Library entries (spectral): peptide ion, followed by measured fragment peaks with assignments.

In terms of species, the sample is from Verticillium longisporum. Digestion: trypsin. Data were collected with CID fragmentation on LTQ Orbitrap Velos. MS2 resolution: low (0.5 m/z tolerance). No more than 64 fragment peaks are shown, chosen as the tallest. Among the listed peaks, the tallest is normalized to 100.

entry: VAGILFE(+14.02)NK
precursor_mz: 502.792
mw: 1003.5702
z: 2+
mz_array: [171.1, 228.2, 242.0, 313.1, 333.2, 341.2, 355.2, 369.4, 386.4, 387.1, 404.3, 409.1, 417.8, 426.2, 429.1, 435.1, 449.1, 454.1, 455.3, 457.0, 461.4, 467.2, 471.5, 478.1, 480.2, 481.1, 483.8, 484.5, 485.4, 486.5, 487.9, 490.3, 491.2, 493.3, 494.0, 534.4, 538.4, 550.7, 551.4, 552.2, 573.3, 578.9, 582.1, 587.8, 593.3, 601.2, 629.5, 637.4, 642.7, 643.6, 645.1, 646.3, 647.4, 651.8, 652.7, 664.4, 665.7, 680.5, 744.4, 777.5, 834.5, 835.5, 858.6, 905.5]
intensity_array: [10, 8, 2, 23, 3, 21, 4, 3, 5, 4, 10, 3, 4, 11, 4, 2, 3, 28, 3, 2, 2, 2, 3, 3, 5, 2, 6, 10, 11, 5, 5, 6, 2, 9, 11, 2, 8, 2, 41, 2, 3, 3, 2, 5, 2, 17, 3, 3, 2, 7, 3, 3, 2, 3, 3, 100, 3, 6, 5, 4, 62, 3, 3, 6]
assignment: ["b2", "b3", null, null, null, "b4", null, null, null, null, "y3", null, null, null, null, null, null, null, null, null, null, null, null, null, null, null, null, null, null, null, null, null, null, null, "precursor-H2O(2+)", null, null, null, "y4", null, null, null, null, null, null, "b6", null, null, null, null, null, "y5-H2O", null, null, null, "y5", null, null, "b7", "y6", "y7", "y7+i", "b8", "y8"]
Chance of being right: 90%

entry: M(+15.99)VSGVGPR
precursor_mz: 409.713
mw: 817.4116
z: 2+
mz_array: [155.0, 175.1, 183.1, 185.2, 186.3, 201.2, 202.2, 213.0, 214.1, 215.1, 219.1, 229.2, 230.0, 247.2, 272.3, 273.2, 274.2, 302.6, 303.3, 303.9, 316.3, 322.4, 329.2, 334.2, 341.4, 373.2, 377.8, 379.2, 381.1, 383.2, 387.2, 388.3, 389.2, 391.3, 392.2, 393.8, 399.8, 400.7, 401.5, 426.3, 428.3, 462.3, 485.3, 490.2, 497.5, 506.7, 507.5, 518.9, 527.5, 544.4, 545.3, 546.2, 547.2, 554.5, 572.4, 588.3, 589.3, 590.3, 603.4, 604.4, 605.5, 606.4, 671.4, 681.5]
intensity_array: [4, 2, 2, 8, 3, 14, 2, 16, 7, 2, 28, 10, 2, 22, 23, 3, 5, 68, 16, 4, 2, 2, 41, 11, 2, 2, 62, 2, 4, 2, 2, 3, 2, 12, 12, 2, 18, 39, 7, 2, 4, 4, 22, 14, 3, 8, 3, 2, 3, 7, 13, 4, 2, 4, 100, 25, 9, 3, 18, 48, 16, 2, 3, 2]
assignment: [null, null, null, null, null, null, null, null, null, null, "a2", "b2-H2O", null, "b2", "y2", null, null, null, null, null, "b3-H2O", null, "y3", "b3", null, "b4-H2O", null, null, null, null, null, null, null, "b4", null, null, null, "precursor-H2O(2+)", null, null, "y4", "a5", "y5", "b5", null, null, null, null, null, null, null, null, null, null, "y6", null, null, null, null, null, null, null, "y7", null]
Chance of being right: 99%

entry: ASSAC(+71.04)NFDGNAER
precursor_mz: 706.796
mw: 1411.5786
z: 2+
mz_array: [299.2, 304.2, 317.1, 375.4, 465.2, 483.1, 489.5, 491.1, 546.4, 548.9, 570.1, 577.3, 581.4, 582.1, 584.4, 587.4, 588.3, 594.3, 601.6, 605.4, 610.2, 618.9, 627.9, 636.8, 643.4, 644.5, 645.6, 661.3, 662.5, 671.5, 672.3, 675.8, 680.1, 680.9, 687.7, 689.1, 689.9, 698.0, 716.4, 717.4, 734.2, 735.4, 752.3, 808.4, 849.3, 867.3, 905.5, 922.4, 923.7, 1003.6, 1021.4, 1038.4, 1079.5, 1091.3, 1092.3, 1095.9, 1096.6, 1097.6, 1109.4, 1167.4, 1220.4, 1221.4, 1238.4, 1254.6]
intensity_array: [9, 16, 6, 21, 5, 7, 11, 7, 55, 19, 4, 3, 4, 4, 15, 4, 6, 3, 4, 5, 6, 45, 47, 4, 4, 5, 7, 87, 6, 12, 6, 9, 17, 4, 4, 100, 9, 56, 5, 8, 3, 17, 9, 56, 4, 18, 6, 74, 4, 3, 4, 9, 9, 5, 8, 4, 68, 4, 9, 9, 4, 6, 7, 4]
assignment: ["b4-H2O", "y2", "b4", "y3", null, null, null, "b5", "y5", "y9(2+)", null, "a6", null, null, "y10(2+)", null, "b6-NH3", null, null, null, null, "y11-H2O(2+)", "y11(2+)", null, null, null, null, "y6", null, "y12(2+)", null, null, null, null, null, null, null, "precursor-H2O(2+)", null, null, "b7-H2O", null, "b7", "y7", "b8-H2O", "b8", "y8-NH3", "y8", null, null, "b10-NH3", "b10", "y9-NH3", null, "b11-NH3", null, "y9", "y9+i", "b11", "y10", "b12-H2O", "b12-NH3", "b12", "y11"]
Chance of being right: 90%